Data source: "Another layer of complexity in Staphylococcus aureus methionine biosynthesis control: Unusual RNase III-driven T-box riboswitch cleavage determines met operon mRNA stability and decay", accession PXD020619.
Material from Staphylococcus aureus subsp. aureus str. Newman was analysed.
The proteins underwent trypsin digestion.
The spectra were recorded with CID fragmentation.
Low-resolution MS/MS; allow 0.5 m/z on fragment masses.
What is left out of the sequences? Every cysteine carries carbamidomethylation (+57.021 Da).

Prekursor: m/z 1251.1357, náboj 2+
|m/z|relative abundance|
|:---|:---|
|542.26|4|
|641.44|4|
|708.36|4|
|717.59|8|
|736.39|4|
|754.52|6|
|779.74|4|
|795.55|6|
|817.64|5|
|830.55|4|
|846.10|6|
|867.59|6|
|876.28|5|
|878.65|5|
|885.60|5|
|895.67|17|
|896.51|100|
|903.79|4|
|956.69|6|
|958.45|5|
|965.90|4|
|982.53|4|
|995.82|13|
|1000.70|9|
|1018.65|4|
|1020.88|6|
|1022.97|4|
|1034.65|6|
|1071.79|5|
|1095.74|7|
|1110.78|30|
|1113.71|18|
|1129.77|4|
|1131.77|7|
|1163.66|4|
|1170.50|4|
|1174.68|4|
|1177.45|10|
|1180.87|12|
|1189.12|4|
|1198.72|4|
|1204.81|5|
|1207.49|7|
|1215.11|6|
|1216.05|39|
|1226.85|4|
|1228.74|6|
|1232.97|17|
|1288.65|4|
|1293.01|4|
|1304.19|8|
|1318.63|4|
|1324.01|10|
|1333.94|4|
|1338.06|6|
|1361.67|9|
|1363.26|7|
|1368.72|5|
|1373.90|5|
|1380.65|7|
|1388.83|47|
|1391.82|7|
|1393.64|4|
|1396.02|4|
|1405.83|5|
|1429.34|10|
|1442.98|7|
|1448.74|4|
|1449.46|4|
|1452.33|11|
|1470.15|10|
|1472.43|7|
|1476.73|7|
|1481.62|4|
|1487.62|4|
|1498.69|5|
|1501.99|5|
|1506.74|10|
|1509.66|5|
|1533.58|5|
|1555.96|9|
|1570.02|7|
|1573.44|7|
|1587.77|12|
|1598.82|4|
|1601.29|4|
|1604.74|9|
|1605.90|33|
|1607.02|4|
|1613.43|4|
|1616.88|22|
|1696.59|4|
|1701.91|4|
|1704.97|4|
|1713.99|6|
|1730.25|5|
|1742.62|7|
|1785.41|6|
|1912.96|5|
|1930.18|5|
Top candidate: SIIEESLIDIMFDVPSNENVTK[Label:13C(6)15N(2)]
Estimated confidence: fairly high
Monoisotopic mass: 2500.2498 Da
Mass error: +2.8 ppm
Intensity explained: 43%
Backbone bonds with an ion: 7 of 21
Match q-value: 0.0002
Species: Staphylococcus aureus
Observed mass: 2500.257 Da
Residues the ladder does not order: S1-E5, S6-I8, M11-F12, P15-K22
Peak assignments: 641.44 b6-H2O; 754.52 b7-H2O; 867.59 b8-H2O; 885.60 b8; 896.51 y8; 982.53 b9-H2O; 995.82 y9; 1000.70 b9; 1095.74 b10-H2O; 1110.78 y10; 1113.71 b10; 1226.85 b11-H2O; 1373.90 b12-H2O; 1388.83 y12; 1391.82 b12; 1501.99 y13; 1506.74 b13; 1587.77 b14-H2O; 1598.82 y14-H2O; 1605.90 b14; 1607.02 b14 isotope; 1616.88 y14; 1912.96 y17-NH3; 1930.18 y17